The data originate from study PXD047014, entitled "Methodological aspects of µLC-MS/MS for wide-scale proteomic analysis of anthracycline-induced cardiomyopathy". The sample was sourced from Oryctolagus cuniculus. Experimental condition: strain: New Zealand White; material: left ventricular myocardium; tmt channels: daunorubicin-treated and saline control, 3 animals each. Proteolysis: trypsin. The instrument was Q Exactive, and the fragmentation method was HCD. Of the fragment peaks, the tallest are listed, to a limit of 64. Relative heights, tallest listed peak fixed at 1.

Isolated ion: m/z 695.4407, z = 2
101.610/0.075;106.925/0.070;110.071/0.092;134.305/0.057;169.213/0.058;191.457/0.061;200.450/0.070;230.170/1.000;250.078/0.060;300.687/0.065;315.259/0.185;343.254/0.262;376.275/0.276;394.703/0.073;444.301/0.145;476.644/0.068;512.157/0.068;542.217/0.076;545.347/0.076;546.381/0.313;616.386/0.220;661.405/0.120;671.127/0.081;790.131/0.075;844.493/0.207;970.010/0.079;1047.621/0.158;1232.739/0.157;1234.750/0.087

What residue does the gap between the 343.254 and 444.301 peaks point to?
Subtraction gives 101.047, which matches the residue mass of threonine (T) (101.048).

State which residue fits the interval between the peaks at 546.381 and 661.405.
The gap comes to 115.024. The residue that fits is asparagine (N) with deamidation, residue mass 115.027.

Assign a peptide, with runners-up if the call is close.
(+229.16)-ITTAIN(+0.98)GIK(+229.16)
Certainty: 0.99

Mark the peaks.
376.275,y1
546.381,y3
661.405,y4
1047.621,y8
343.254,b1
444.301,b2
545.347,b3
616.386,b4
844.493,b6
315.259,a1
230.170,cleaved tag